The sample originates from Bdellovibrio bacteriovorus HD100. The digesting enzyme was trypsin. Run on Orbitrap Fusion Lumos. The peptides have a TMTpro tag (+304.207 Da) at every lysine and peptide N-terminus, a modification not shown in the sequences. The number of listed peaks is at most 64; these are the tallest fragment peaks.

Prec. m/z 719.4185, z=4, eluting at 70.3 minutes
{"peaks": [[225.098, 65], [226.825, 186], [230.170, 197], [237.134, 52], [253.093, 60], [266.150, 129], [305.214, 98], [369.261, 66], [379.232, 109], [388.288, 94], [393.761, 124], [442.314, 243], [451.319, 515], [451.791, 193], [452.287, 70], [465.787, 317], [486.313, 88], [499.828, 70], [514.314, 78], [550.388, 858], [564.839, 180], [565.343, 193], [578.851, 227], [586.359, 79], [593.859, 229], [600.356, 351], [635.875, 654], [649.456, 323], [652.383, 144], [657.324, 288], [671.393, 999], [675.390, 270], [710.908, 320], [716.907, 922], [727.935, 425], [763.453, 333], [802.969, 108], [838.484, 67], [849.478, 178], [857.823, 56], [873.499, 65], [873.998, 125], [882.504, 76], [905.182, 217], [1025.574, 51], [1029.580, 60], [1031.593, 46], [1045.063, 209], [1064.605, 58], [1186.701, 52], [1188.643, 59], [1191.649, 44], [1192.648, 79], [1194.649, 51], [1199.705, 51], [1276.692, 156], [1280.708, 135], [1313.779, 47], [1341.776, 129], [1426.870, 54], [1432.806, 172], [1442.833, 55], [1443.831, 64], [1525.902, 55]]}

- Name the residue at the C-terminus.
  Lysine, i.e. K.

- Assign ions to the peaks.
  451.319 = y1 +K; 442.314 = y2++ +K; 499.828 = y3++ +D; 565.343 = y4++ +M; 1186.701 = y5 +G; 593.859 = y5++; 675.390 = y6++ +Y; 710.908 = y7++ +A; 802.969 = y9++ +AL; 838.484 = y10++ +A; 873.998 = y11++ +A; 465.787 = b5++; 514.314 = b6++ +P; 564.839 = b7++ +T; 1199.705 = b8 +A; 600.356 = b8++; 635.875 = b9++ +A; 1341.776 = b10 +A; 671.393 = b10++; 727.935 = b11++ +L; 1525.902 = b12 +A; 763.453 = b12++; 873.499 = b14++ +YG; 1313.779 = a10; 305.214 = tag ion

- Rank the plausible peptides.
  RIINEPTAAALAYGMDKK
Reliability: 0.90

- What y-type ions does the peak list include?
  y1, y2, y3, y4, y5, y6, y7, y9, y10 and y11.

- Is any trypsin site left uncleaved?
  Yes, 2; the enzyme did not cut after R1 and K17.

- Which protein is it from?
  Chaperone protein DnaK (dnaK, Q6MNF8), residues 164 to 181.

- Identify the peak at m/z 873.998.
  The ion at m/z 873.998 is y11++, corresponding to the last 11 residues (AAALAYGMDKK), charge 2+.